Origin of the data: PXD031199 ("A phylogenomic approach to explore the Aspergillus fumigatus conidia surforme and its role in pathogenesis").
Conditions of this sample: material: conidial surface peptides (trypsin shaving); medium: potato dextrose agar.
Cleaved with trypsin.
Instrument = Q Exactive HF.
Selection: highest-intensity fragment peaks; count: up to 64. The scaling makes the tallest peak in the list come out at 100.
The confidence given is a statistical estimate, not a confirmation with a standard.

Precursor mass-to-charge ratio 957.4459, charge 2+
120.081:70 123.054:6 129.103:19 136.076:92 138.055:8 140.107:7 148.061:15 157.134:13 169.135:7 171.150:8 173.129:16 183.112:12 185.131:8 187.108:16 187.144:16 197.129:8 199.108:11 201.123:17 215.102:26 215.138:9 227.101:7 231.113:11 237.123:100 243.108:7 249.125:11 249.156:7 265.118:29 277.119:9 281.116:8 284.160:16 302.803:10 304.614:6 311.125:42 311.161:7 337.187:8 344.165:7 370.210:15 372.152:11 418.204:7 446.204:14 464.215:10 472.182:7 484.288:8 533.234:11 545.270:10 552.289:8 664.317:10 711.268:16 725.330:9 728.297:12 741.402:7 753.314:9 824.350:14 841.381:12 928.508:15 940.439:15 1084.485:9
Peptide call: AANDGGNQIVSGFATVTYE, probability 90%
Matched intensity: 32% | Bonds covered: 5 of 18 | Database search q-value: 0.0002 | Measured neutral mass: 1912.877 Da | Specificity: one end was not made by the enzyme
Ion assignments:
120.081 70 Imm-F
123.054 6 ?
129.103 19 ?
136.076 92 Imm-Y
138.055 8 ?
140.107 7 ?
148.061 15 y1
157.134 13 ?
169.135 7 ?
171.150 8 ?
173.129 16 ?
183.112 12 ?
185.131 8 ?
187.108 16 ?
187.144 16 ?
197.129 8 ?
199.108 11 ?
201.123 17 ?
215.102 26 ?
215.138 9 ?
227.101 7 ?
231.113 11 ?
237.123 100 ?
243.108 7 ?
249.125 11 ?
249.156 7 ?
265.118 29 ?
277.119 9 ?
281.116 8 ?
284.160 16 ?
302.803 10 ?
304.614 6 ?
311.125 42 y2
311.161 7 ?
337.187 8 ?
344.165 7 ?
370.210 15 ?
372.152 11 b4
418.204 7 ?
446.204 14 ?
464.215 10 ?
472.182 7 ?
484.288 8 ?
533.234 11 ?
545.270 10 ?
552.289 8 ?
664.317 10 ?
711.268 16 b8-NH3
725.330 9 ?
728.297 12 b8
741.402 7 ?
753.314 9 ?
824.350 14 b9-NH3
841.381 12 b9
928.508 15 ?
940.439 15 ?
1084.485 9 ?